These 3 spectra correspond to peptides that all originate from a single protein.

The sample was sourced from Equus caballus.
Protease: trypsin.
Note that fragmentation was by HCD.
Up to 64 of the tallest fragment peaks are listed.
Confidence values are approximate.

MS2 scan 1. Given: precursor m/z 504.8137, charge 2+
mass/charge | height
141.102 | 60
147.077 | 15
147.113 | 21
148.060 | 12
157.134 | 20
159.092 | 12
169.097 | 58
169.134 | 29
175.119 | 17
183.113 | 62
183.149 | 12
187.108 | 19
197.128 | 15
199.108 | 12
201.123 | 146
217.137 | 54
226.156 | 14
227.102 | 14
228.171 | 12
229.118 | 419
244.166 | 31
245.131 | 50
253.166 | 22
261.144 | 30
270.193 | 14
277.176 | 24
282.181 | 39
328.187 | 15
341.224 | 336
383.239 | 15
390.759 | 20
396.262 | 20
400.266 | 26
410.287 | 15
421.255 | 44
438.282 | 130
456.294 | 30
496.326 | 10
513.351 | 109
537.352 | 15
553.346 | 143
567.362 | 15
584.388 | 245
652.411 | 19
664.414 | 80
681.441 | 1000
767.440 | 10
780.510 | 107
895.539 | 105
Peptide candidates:
1. IDVPALRPK | 99%
Identified fragments: 147.113 y1; 244.166 y2; 400.266 y3; 513.351 y4; 584.388 y5; 681.441 y6; 341.224 y6^2+; 780.510 y7; 390.759 y7^2+; 895.539 y8; 229.118 b2; 328.187 b3; 226.156 y2-18; 496.326 y4-17; 567.362 y5-17; 664.414 y6-17; 201.123 a2; 141.102 internal PA-28; 169.097 internal PA; 169.134 internal VP-28; 197.128 internal VP; 270.193 internal LR; 282.181 internal PAL; 438.282 internal PALR

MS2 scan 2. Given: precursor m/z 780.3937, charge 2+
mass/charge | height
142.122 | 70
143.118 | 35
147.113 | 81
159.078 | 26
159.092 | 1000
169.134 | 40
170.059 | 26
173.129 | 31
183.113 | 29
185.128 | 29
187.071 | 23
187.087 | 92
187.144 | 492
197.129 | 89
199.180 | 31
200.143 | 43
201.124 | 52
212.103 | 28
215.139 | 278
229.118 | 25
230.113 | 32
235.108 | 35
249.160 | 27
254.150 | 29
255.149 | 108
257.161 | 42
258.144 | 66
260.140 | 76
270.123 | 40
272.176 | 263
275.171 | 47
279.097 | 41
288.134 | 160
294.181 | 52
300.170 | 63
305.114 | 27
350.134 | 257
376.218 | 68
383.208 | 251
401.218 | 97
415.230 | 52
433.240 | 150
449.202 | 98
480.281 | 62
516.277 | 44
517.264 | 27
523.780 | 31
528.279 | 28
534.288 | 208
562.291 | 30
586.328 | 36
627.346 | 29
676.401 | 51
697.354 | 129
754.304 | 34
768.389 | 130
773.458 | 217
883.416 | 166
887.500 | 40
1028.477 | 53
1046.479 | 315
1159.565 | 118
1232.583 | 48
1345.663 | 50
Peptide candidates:
1. ITWIYDAYTGTQK | 99%
Identified fragments: 147.113 y1; 275.171 y2; 376.218 y3; 433.240 y4; 534.288 y5; 697.354 y6; 768.389 y7; 883.416 y8; 1046.479 y9; 1159.565 y10; 215.139 b2; 401.218 b3; 257.161 y2-18; 258.144 y2-17; 415.230 y4-18; 516.277 y5-18; 517.264 y5-17; 1028.477 y9-18; 197.129 b2-18; 383.208 b3-18; 187.144 a2; 159.078 internal TG; 187.071 internal DA; 212.103 internal TQ-18; 230.113 internal TQ; 235.108 internal AY; 260.140 internal TW-28; 270.123 internal TW-18; 272.176 internal WI-28; 279.097 internal YD; 288.134 internal TW; 300.170 internal WI; 350.134 internal YDA; 159.092 imm. W

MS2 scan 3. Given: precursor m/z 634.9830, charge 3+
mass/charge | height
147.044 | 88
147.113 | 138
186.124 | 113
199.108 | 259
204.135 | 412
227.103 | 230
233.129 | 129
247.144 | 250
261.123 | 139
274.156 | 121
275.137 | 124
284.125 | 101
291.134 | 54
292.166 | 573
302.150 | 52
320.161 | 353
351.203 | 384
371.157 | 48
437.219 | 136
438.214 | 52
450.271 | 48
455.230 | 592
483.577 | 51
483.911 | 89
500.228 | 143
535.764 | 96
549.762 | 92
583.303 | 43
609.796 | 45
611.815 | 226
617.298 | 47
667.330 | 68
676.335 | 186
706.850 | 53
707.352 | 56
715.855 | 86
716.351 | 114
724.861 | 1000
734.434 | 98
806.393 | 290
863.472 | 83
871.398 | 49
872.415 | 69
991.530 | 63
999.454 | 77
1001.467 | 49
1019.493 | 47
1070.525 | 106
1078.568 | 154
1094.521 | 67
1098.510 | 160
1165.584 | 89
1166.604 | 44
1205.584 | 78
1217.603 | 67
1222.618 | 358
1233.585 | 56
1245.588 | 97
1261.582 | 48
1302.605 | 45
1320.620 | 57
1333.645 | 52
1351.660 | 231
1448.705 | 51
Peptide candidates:
1. YKYPEGSSQERQVFGK | 99%
Identified fragments: 147.113 y1; 204.135 y2; 351.203 y3; 450.271 y4; 734.434 y6; 863.472 y7; 991.530 y8; 1078.568 y9; 583.303 y10^2+; 1222.618 y11; 611.815 y11^2+; 1351.660 y12; 676.335 y12^2+; 1448.705 y13; 724.861 y13^2+; 483.577 y13^3+; 806.393 y14^2+; 292.166 b2; 455.230 b3; 186.124 y2-18; 1205.584 y11-17; 1333.645 y12-18; 667.330 y12-18^2+; 715.855 y13-18^2+; 716.351 y13-17^2+; 274.156 b2-18; 275.137 b2-17; 437.219 b3-18; 199.108 internal PE-28; 227.103 internal PE; 233.129 internal YP-28; 247.144 internal VF; 261.123 internal YP; 284.125 internal PEG; 371.157 internal PEGS; 483.911 y13^3+ 13C

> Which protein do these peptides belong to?
protein-glutamine gamma-glutamyltransferase (TGM3, F6YMM5).

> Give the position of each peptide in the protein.
ITWIYDAYTGTQK (399-411), YKYPEGSSQERQVFGK (441-456), IDVPALRPK (645-653).

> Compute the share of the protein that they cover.
A total of 38 of 694 residues (5%).